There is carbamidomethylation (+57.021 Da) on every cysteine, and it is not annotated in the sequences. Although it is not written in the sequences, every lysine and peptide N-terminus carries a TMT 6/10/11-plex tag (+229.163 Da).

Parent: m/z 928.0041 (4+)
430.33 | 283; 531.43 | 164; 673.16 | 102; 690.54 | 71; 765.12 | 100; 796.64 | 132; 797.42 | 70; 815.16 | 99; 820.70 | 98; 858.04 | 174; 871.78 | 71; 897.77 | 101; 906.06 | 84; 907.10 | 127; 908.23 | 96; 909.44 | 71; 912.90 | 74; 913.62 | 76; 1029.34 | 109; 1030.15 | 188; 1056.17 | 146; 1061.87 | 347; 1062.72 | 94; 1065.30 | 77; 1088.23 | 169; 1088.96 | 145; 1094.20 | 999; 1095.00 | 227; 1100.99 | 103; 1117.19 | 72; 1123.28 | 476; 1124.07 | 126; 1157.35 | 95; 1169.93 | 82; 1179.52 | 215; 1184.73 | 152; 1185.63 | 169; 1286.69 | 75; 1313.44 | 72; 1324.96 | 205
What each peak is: b2 at 430.33; y9^2 at 531.43; y18^3 at 673.16; b11^2 at 690.54; y13^2 at 765.12; y22^3 at 815.16; y23^3 at 858.04; y16-H2O^2 at 912.90; y28^3 at 1029.34; y9 or y29^3 at 1061.87; y30^3 at 1094.20; y31^3 at 1123.28; b23^2 at 1324.96
Match: LSPPPSQSDQLLAESSSARPQLELHLRPQAAR
P(correct): 90%
Alternatives: none
Theoretical neutral mass: 3707.9910 Da; Matched intensity: 51%; Bond coverage: 9 of 31; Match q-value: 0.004; Protein: Growth/differentiation factor 15 (GDF15, Q99988); Position in protein: 159-190; Measured neutral mass: 3707.987 Da; Order not shown by the fragments: P5-D9, L12-E14, S15-R19, P20-E23, L24-R32

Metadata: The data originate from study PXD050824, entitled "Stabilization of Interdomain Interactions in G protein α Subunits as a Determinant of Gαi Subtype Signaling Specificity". The sample comes from Homo sapiens. Proteins were cut into peptides with trypsin. The instrument was Orbitrap Fusion, and the fragmentation method was CID. Expect fragment mass errors of up to 0.5 m/z.